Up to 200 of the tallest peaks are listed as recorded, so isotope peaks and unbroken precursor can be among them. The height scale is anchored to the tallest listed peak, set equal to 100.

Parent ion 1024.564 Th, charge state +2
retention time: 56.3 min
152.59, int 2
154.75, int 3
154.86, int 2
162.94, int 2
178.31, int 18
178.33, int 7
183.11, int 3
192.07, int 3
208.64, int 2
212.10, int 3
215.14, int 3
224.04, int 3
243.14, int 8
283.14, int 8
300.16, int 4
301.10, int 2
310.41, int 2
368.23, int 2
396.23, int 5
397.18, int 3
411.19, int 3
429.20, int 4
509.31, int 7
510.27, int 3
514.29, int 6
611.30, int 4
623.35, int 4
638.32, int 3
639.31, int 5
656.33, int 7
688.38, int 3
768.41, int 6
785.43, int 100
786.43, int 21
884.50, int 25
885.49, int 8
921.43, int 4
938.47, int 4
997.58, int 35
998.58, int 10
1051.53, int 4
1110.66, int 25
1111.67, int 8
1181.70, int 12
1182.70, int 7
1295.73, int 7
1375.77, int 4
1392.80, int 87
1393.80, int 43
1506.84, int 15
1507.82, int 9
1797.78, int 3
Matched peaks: 212.10 = NP internal | 215.14 = a(2) | 243.14 = b(2) | 283.14 = PNA internal | 396.23 = PNAI internal | 397.18 = NPNA internal | 411.19 = b(4)-18 | 429.20 = b(4) | 509.31 = PNAIL internal | 510.27 = PQQGV internal | 638.32 = b(6)-18 | 639.31 = b(6)-17 | 656.33 = b(6) | 688.38 = y(6) | 768.41 = y(7)-17 | 785.43 = y(7) | 786.43 = y(7)+i | 884.50 = y(8) | 885.49 = y(8)+i | 921.43 = b(9)-17 | 938.47 = b(9) | 997.58 = y(9) | 998.58 = y(9)+i | 1051.53 = b(10) | 1110.66 = y(10) | 1111.67 = y(10)+i | 1181.70 = y(11) | 1182.70 = y(11)+i | 1295.73 = y(12) | 1375.77 = y(13)-17 | 1392.80 = y(13) | 1393.80 = y(13)+i | 1506.84 = y(14)
Candidate peptides:
* LEEGLNPNAILVPQQGVTR (0.99)
PTMs: none | Molecular formula: C89H150N26O29 | Bonds covered: 11 of 18 | Order taken from the database: L1-E2, E3-G4, Q14-R19

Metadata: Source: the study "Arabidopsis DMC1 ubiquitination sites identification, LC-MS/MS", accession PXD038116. The sample: organism: Arabidopsis thaliana; material: recombinant DMC1 protein purified from Escherichia coli; treatment: in vitro ubiquitination assay. Proteolysis was carried out with trypsin. Acquisition instrument: Orbitrap Fusion Lumos.